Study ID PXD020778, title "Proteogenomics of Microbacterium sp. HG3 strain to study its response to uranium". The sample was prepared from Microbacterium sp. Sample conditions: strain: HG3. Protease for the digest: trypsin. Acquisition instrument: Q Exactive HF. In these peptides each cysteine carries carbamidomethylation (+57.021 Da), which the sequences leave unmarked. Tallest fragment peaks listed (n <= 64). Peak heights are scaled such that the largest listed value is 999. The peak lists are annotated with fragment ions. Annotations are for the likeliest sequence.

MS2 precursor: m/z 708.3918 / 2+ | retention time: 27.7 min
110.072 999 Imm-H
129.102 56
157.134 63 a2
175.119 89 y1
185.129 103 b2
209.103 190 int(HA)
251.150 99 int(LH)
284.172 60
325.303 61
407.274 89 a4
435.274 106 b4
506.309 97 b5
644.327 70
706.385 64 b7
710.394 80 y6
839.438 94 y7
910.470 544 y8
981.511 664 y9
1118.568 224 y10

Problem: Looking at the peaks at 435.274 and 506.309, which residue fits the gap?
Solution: Taking the difference yields 71.035, in agreement with alanine (A), residue mass 71.037.

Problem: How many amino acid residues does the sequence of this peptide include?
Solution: Its length is 13 residues.

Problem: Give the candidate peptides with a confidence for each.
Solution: ALLHAAEVAEHVR - almost certain

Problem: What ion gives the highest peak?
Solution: Peak at m/z 110.072, assigned Imm-H: the immonium ion of histidine.

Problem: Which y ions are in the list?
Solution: y1, y6, y7, y8, y9 and y10.

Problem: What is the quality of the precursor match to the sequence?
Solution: The calculated m/z is 708.3913, so the error is +0.7 ppm.